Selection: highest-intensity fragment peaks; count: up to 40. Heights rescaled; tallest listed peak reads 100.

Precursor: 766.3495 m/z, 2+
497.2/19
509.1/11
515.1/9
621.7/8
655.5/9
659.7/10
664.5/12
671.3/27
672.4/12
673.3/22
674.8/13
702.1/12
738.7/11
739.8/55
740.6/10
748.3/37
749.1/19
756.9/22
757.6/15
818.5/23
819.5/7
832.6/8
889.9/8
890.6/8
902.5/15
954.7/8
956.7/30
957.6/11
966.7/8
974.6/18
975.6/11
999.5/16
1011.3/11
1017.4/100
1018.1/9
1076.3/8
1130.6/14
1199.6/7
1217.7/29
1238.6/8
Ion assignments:
* 672.4 = y5
* 902.5 = y7
* 1017.4 = y8
* 1130.6 = y9
* 1217.7 = y10
* 673.3 = y11^2
* 1238.6 = b11
* 999.5 = y8-18
* 1199.6 = y10-18
* 497.2 = b5-18
* 757.6 = p-18^2
Top candidate: DAQSIDETYNTFK
Conf.: 0.99
Precursor error: +0.4 ppm
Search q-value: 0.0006
Species: Staphylococcus aureus
Residues the ladder does not order: D1-A2, E7-T8, Y9-T11, F12-K13

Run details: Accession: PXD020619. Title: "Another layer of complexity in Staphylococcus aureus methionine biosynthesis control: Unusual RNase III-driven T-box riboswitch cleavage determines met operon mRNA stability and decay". The sample material stems from Staphylococcus aureus subsp. aureus str. Newman. Recorded for this sample: strain: Newman; material: cells; medium: chemically defined medium without methionine; treatment: methionine addition after methionine deprivation; dose: 10 mM methionine. Protease for the digest: trypsin. Fragment masses are of low resolution, good to about 0.5 m/z.